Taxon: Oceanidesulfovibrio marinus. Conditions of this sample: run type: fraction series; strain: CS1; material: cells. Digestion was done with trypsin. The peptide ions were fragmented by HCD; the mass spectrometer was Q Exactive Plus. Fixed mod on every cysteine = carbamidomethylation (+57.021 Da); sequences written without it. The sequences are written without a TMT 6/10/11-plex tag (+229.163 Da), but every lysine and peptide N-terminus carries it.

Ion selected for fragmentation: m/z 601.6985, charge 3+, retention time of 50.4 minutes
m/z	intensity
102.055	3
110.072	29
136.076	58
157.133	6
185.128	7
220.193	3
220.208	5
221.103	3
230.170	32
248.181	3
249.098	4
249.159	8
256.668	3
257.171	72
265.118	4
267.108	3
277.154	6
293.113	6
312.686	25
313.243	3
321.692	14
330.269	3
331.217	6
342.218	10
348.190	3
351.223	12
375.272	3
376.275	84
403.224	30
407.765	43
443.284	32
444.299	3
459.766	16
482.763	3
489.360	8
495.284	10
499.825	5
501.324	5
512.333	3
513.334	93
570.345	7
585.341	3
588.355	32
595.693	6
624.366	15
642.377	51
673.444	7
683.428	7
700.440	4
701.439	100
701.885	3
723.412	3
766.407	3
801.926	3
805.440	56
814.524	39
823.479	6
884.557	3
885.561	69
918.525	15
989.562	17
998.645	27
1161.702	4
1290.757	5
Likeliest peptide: TLGSLIALYEHK (99%)
Modified residues: only the fixed ones; Molecular formula: C78[13C]8H141N17[15N]2O22; Bonds covered: 11 of 11; Precursor neutral mass: 1802.074 Da
What each peak is: 102.055 [immonium E], 110.072 [immonium H], 136.076 [immonium Y], 157.133 [internal IA-28], 185.128 [internal IA], 230.170 [intact tag], 249.098 [internal EH-18], 249.159 [internal LY-28], 257.171 [y2^2], 265.118 [internal YE-28], 267.108 [internal EH], 277.154 [internal LY], 293.113 [internal YE], 312.686 [y3-18^2], 321.692 [y3^2], 331.217 [b1], 348.190 [internal ALY], 376.275 [y1], 403.224 [y4^2], 444.299 [b2], 459.766 [y5^2], 495.284 [y6^2], 501.324 [b3], 513.334 [y2], 570.345 [b4-18], 588.355 [b4], 595.693 [precursor-18^3], 624.366 [y3-18], 642.377 [y3], 673.444 [a5], 683.428 [b5-18], 701.439 [b5], 805.440 [y4], 814.524 [b6], 885.561 [b7], 918.525 [y5], 989.562 [y6], 998.645 [b8], 1161.702 [b9], 1290.757 [b10]